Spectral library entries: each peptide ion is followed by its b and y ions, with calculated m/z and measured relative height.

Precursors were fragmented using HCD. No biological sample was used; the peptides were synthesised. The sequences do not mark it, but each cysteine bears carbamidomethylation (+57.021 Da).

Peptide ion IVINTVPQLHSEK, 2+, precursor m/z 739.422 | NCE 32
838.442 -> I=999 "y7+"
213.160 -> I=472 "b2+"
1152.601 -> I=176 "y10+"
500.246 -> I=144 "y4+"
937.510 -> I=126 "y8+"
1265.685 -> I=117 "y11+"
1038.558 -> I=115 "y9+"
613.330 -> I=94 "y5+"
363.187 -> I=63 "y3+"
326.244 -> I=50 "b3+"
633.346 -> I=44 "y11++"
541.334 -> I=37 "b5+"
419.725 -> I=34 "y7++"
147.113 -> I=32 "y1+"
576.804 -> I=22 "y10++"
440.287 -> I=21 "b4+"
741.389 -> I=21 "y6+"
276.155 -> I=14 "y2+"
640.403 -> I=12 "b6+"
682.880 -> I=7 "y12++"
1364.753 -> I=7 "y12+"
469.259 -> I=4 "y8++"
519.783 -> I=3 "y9++"

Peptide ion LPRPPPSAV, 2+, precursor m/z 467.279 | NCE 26
816.473 -> I=999 "b8+"
745.436 -> I=891 "b7+"
118.086 -> I=499 "y1+"
189.123 -> I=490 "y2+"
408.740 -> I=436 "b8++"
567.314 -> I=363 "y6+"
367.245 -> I=357 "b3+"
373.221 -> I=347 "b7++"
410.737 -> I=309 "y8++"
820.468 -> I=278 "y8+"
281.179 -> I=213 "b5++"
723.415 -> I=134 "y7+"
329.705 -> I=93 "b6++"
464.298 -> I=84 "b4+"
232.653 -> I=75 "b4++"
470.261 -> I=67 "y5+"
561.351 -> I=37 "b5+"
211.144 -> I=33 "b2+"
276.155 -> I=5 "y3+"
658.404 -> I=5 "b6+"

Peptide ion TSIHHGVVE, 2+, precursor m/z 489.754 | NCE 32
732.379 -> I=999 "b7+"
148.060 -> I=735 "y1+"
633.310 -> I=619 "b6+"
247.129 -> I=546 "y2+"
366.693 -> I=380 "b7++"
439.230 -> I=242 "b4+"
317.159 -> I=205 "b6++"
189.087 -> I=147 "b2+"
831.447 -> I=146 "b8+"
576.289 -> I=130 "b5+"
540.278 -> I=123 "y5+"
677.337 -> I=106 "y6+"
416.227 -> I=102 "b8++"
790.421 -> I=100 "y7+"
403.219 -> I=67 "y4+"
877.453 -> I=49 "y8+"
302.171 -> I=48 "b3+"

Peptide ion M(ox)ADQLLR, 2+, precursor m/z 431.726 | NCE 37
175.119 -> I=999 "y1+"
529.346 -> I=853 "y4+"
288.203 -> I=624 "y2+"
644.373 -> I=503 "y5+"
401.287 -> I=314 "y3+"
715.410 -> I=292 "y6+"
219.080 -> I=151 "b2+"
334.107 -> I=68 "b3+"
462.165 -> I=21 "b4+"

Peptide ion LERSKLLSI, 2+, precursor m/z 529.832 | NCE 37
219.134 -> I=999 "y2+"
727.446 -> I=959 "b6+"
614.362 -> I=811 "b5+"
840.530 -> I=518 "b7+"
364.227 -> I=453 "b6++"
420.769 -> I=403 "b7++"
132.102 -> I=362 "y1+"
473.290 -> I=318 "y8++"
464.285 -> I=181 "b8++"
945.573 -> I=180 "y8+"
399.235 -> I=172 "b3+"
927.562 -> I=98 "b8+"
243.134 -> I=78 "b2+"
486.267 -> I=78 "b4+"
307.685 -> I=71 "b5++"
816.530 -> I=35 "y7+"
332.218 -> I=28 "y3+"
408.769 -> I=19 "y7++"

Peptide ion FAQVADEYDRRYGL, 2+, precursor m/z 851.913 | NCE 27
536.265 -> I=999 "y8++"
664.389 -> I=914 "y5+"
347.171 -> I=331 "b3+"
1039.437 -> I=207 "b9+"
676.323 -> I=174 "b11++"
446.240 -> I=147 "b4+"
632.304 -> I=146 "b6+"
1071.522 -> I=116 "y8+"
508.288 -> I=87 "y4+"
742.860 -> I=85 "y12++"
761.346 -> I=84 "b7+"
219.113 -> I=72 "b2+"
517.277 -> I=70 "b5+"
786.365 -> I=66 "b13++"
778.379 -> I=64 "y13++"
678.831 -> I=63 "y11++"
471.743 -> I=52 "y7++"
593.778 -> I=49 "y9++"
757.855 -> I=49 "b12++"
629.297 -> I=47 "y10++"
942.479 -> I=37 "y7+"
189.123 -> I=21 "y2+"
352.187 -> I=21 "y3+"

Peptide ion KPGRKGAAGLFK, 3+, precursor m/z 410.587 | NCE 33
551.330 -> I=999 "y11++"
147.113 -> I=359 "y1+"
294.181 -> I=239 "y2+"
464.287 -> I=206 "y4+"
502.804 -> I=96 "y10++"
542.325 -> I=76 "b11++"
468.791 -> I=70 "b10++"
791.477 -> I=52 "y8+"
226.155 -> I=36 "b2+"
412.248 -> I=29 "b9++"
663.382 -> I=28 "y7+"
535.324 -> I=25 "y5+"
823.490 -> I=23 "b9+"
439.278 -> I=19 "b4+"
1004.600 -> I=15 "y10+"
936.574 -> I=12 "b10+"
407.265 -> I=11 "y3+"

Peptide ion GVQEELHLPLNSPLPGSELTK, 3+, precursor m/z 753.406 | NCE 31
731.393 -> I=999 "y7+"
941.530 -> I=311 "y9+"
366.200 -> I=290 "y7++"
906.468 -> I=271 "b8+"
157.097 -> I=100 "b2+"
1028.562 -> I=88 "y10+"
1116.605 -> I=86 "b10+"
793.384 -> I=85 "b7+"
471.269 -> I=85 "y9++"
659.344 -> I=84 "b12++"
147.113 -> I=74 "y1+"
844.477 -> I=73 "y8+"
987.531 -> I=73 "y18++"
1352.742 -> I=61 "y13+"
285.156 -> I=61 "b3+"
634.341 -> I=58 "y6+"
1317.680 -> I=52 "b12+"
1051.560 -> I=51 "y19++"
1142.605 -> I=44 "y11+"
1230.648 -> I=41 "b11+"
707.870 -> I=39 "b13++"
615.828 -> I=36 "b11++"
502.264 -> I=32 "b9++"
558.806 -> I=29 "b10++"
923.009 -> I=29 "y17++"
514.785 -> I=28 "y10++"
1003.521 -> I=27 "b9+"
676.875 -> I=27 "y13++"
577.319 -> I=23 "y5+"
248.160 -> I=22 "y2+"
764.412 -> I=21 "b14++"
414.198 -> I=20 "b4+"
361.245 -> I=19 "y3+"
490.287 -> I=18 "y4+"
543.241 -> I=16 "b5+"